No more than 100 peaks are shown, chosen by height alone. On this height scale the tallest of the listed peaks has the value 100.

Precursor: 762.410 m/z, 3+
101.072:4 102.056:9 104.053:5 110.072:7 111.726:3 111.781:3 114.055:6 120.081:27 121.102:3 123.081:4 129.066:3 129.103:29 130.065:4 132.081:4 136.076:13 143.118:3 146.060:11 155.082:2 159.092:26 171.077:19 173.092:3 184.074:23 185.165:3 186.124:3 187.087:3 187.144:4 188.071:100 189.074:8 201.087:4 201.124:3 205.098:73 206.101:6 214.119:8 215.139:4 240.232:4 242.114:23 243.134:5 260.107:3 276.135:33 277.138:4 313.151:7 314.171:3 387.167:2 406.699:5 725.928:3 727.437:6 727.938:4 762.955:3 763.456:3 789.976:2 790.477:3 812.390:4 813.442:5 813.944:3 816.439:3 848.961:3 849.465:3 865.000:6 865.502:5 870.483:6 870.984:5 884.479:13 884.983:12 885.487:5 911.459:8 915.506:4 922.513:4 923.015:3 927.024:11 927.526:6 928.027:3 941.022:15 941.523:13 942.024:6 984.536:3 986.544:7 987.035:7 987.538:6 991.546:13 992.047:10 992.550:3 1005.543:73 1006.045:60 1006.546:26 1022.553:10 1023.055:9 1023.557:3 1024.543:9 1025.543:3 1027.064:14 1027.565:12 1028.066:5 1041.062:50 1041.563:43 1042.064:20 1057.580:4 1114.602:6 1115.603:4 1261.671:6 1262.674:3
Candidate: [+42.0106]-AGAAEDVRVLFGAAVRAALEAW
Assignment confidence: almost certain, 99%
PTMs: acetylation on the N-terminus
Monoisotopic mass: 2284.1964 Da
Matched intensity: 67%
Bond coverage: 20 of 21
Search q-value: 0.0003
Precursor neutral mass: 2284.208 Da
Annotation:
205.098,y1
276.135,y2
816.439,y7
915.506,y8
986.544,y9
1057.580,y10
1114.602,y11
1261.671,y12
865.000,y16^2+
922.513,y17^2+
1022.553,y19^2+
114.055,b1
171.077,b2
242.114,b3
313.151,b4
812.390,b8
406.699,b8^2+
911.459,b9
1024.543,b10
813.442,b16^2+
848.961,b17^2+
884.479,b18^2+
941.022,b19^2+
1005.543,b20^2+
1041.062,b21^2+
187.087,y1-H2O
387.167,y3-H2O
214.119,a3
101.072,internal GA-CO
129.066,internal GA
173.092,internal AE-CO
201.087,internal AE
215.139,internal LE-CO
243.134,internal LE
314.171,internal ALE
102.056,immonium E
120.081,immonium F
159.092,immonium W
206.101,y1 isotope
277.138,y2 isotope
813.944,b16^2+ isotope
849.465,b17^2+ isotope
865.502,y16^2+ isotope
884.983,b18^2+ isotope
885.487,b18^2+ 2nd isotope
923.015,y17^2+ isotope
941.523,b19^2+ isotope
942.024,b19^2+ 2nd isotope
1006.045,b20^2+ isotope
1006.546,b20^2+ 2nd isotope
1023.055,y19^2+ isotope
1023.557,y19^2+ 2nd isotope
1025.543,b10 isotope
1041.563,b21^2+ isotope
1042.064,b21^2+ 2nd isotope
1115.603,y11 isotope
1262.674,y12 isotope

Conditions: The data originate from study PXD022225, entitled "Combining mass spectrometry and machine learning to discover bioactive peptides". The analysed material came from Mus musculus. Sample details: material: brain; strain: C57BL/KS; genotype: Lepr db/+; health: lean control; time: age 15 weeks. Note that the peptides were measured with no protease digestion. For these spectra the fragmentation method was HCD.